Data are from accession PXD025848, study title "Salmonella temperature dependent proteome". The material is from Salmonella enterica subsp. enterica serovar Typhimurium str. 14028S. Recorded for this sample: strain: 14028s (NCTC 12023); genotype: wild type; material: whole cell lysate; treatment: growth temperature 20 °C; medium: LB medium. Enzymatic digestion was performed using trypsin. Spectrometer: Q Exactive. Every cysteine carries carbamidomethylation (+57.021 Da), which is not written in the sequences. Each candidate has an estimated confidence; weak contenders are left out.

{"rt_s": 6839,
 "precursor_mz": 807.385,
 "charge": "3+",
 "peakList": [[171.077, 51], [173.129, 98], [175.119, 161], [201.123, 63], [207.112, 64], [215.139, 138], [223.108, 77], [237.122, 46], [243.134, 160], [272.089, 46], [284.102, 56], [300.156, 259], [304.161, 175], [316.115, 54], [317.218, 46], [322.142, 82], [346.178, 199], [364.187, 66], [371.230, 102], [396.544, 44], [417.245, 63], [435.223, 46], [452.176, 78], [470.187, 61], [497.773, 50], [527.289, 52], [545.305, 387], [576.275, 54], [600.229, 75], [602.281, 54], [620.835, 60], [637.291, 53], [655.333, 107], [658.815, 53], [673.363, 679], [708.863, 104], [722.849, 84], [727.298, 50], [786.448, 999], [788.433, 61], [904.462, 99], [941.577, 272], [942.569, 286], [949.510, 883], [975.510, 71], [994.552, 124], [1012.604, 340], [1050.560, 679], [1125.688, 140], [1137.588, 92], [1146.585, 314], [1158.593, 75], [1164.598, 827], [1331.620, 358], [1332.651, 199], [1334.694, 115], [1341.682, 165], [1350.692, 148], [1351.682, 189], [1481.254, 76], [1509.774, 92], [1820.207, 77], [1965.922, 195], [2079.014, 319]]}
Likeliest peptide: LSYASDSSTSAWNTYLQQIER (prob. 99%)
Modifications: none
Formula: C105H158N28O38
Monoisotopic mass: 2419.1292 Da
Explained intensity: 52%
Bond coverage: 13 of 20
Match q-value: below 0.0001
Neutral mass: 2419.133 Da
Stretches of unproven order: L1-S2, S5-A11
Peak identities: 175.119 y1; 304.161 y2; 417.245 y3; 545.305 y4; 673.363 y5; 786.448 y6; 949.510 y7; 1050.560 y8; 1164.598 y9; 1350.692 y10; 201.123 b2; 364.187 b3; 435.223 b4; 527.289 y4-H2O; 1146.585 y9-H2O; 346.178 b3-H2O; 173.129 a2; 322.142 internal SYA
Looks chimeric with: IEGVPESNVSRDLFEGLLISDVEGHPSPGVAEKWENK (5+, m/z 807.61): 243.134 b2; 300.156 b3; 576.275 y4; 1341.682 y12; 1965.922 y18; 2079.014 y19